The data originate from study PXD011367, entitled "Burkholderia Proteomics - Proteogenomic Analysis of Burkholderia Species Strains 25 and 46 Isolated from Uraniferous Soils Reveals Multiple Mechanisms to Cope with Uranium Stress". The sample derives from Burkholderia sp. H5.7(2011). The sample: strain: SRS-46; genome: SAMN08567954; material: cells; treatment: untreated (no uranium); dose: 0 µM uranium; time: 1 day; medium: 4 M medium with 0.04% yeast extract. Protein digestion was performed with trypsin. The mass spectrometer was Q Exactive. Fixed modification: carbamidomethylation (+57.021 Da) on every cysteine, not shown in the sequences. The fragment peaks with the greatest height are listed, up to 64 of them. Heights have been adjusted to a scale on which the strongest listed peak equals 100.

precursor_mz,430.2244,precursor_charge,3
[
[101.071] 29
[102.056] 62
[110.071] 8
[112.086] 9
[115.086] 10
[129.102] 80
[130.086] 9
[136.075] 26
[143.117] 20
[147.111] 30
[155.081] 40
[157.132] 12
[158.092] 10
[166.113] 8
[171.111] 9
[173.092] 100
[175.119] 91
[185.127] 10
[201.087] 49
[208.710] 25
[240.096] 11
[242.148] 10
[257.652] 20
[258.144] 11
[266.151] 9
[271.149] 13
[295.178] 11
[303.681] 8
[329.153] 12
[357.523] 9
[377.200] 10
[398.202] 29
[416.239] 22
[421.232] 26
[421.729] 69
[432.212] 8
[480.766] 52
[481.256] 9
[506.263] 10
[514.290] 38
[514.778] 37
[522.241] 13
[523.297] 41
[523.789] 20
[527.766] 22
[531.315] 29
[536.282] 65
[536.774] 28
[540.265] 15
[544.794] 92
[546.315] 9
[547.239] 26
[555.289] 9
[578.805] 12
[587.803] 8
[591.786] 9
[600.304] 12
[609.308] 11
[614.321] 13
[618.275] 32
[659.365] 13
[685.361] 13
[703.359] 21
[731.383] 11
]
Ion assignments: y1 +R 175.119, y2^2 +R 166.113, y4^2 +SK[+43.0058] 295.178, y6^2 +EI 416.239, y7^2 +E 480.766, y8^2 +Q 544.794, y9^2 +E 609.308, b2 +AE 201.087, y1-NH3 158.092, y8-NH3^2 536.282, y9-H2O^2 600.304, a2 173.092, immonium Q 101.071, immonium E 102.056, immonium R-NH3 112.086
Top candidate: AEQEEISK[+43.0058]RR
P(correct): 0.85
Other contenders: something else (confidence 0.15)
Mods: carbamylation on K8
Molecular formula: C51H89N19O20
Intensity explained: 39%
Bond coverage: 7 of 9
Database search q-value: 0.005
Precursor neutral mass: 1287.651 Da
Residues whose order the peaks leave open: E5-I6, S7-K8